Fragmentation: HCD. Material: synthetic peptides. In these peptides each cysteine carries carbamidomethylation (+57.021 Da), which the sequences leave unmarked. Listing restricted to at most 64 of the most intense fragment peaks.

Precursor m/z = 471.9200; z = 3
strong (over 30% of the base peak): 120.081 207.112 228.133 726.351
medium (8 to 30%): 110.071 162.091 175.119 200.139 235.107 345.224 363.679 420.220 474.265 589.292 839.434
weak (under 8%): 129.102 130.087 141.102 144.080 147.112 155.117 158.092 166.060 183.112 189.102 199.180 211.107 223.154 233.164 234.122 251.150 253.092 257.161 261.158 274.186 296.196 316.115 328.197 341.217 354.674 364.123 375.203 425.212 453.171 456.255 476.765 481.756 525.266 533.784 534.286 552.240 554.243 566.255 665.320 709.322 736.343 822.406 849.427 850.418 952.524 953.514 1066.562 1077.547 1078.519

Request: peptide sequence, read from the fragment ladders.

The 3+ precursor ion, m/z 471.9200, has neutral mass 1412.738 Da.

The y-ion series, read from the C-terminus, with a start of 19.018 (water plus a proton):
y1 175.119: +156.101 = R
y2 274.186: +99.067 = V
y3 345.224: +71.038 = A
y4 474.265: +129.041 = E
y5 589.292: +115.027 = D
y6 726.351: +137.059 = H
y7 839.434: +113.083 = L/I
y8 952.524: +113.090 = L/I
y9 1066.562: +114.038 = N
Going from the last y ion to the whole peptide (MH+): 347.18 = residues left unassigned

So far the sequence reads <gap 347.18>NLLHDEAVR, with masses in place of the unread parts. Any L could be I.

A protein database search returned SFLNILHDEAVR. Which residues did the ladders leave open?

Gap 347.18 -> SFL (347.185)
Peptide mass: 1412.741 Da (calculated).

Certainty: almost certain
Fragment matches: 175.12 y1 | 274.19 y2 | 345.22 y3 | 474.27 y4 | 589.29 y5 | 726.35 y6 | 363.68 y6^2 | 839.43 y7 | 420.22 y7^2 | 952.52 y8 | 476.77 y8^2 | 1066.56 y9 | 533.78 y9^2 | 235.11 b2 | 158.09 y1-NH3 | 257.16 y2-NH3 | 328.20 y3-NH3 | 456.26 y4-H2O | 709.32 y6-NH3 | 354.67 y6-H2O^2 | 822.41 y7-NH3 | 525.27 y9-NH3^2 | 207.11 a2 | 200.14 int. LN-CO | 223.15 int. LH-CO | 228.13 int. LN | 233.16 int. FL-CO | 251.15 int. LH | 253.09 int. HD | 261.16 int. FL | 316.12 int. DEA | 341.22 int. LNI | 375.20 int. FLN | 453.17 int. HDEA | 110.07 imm(H) | 120.08 imm(F) | 534.29 y9^2 M+1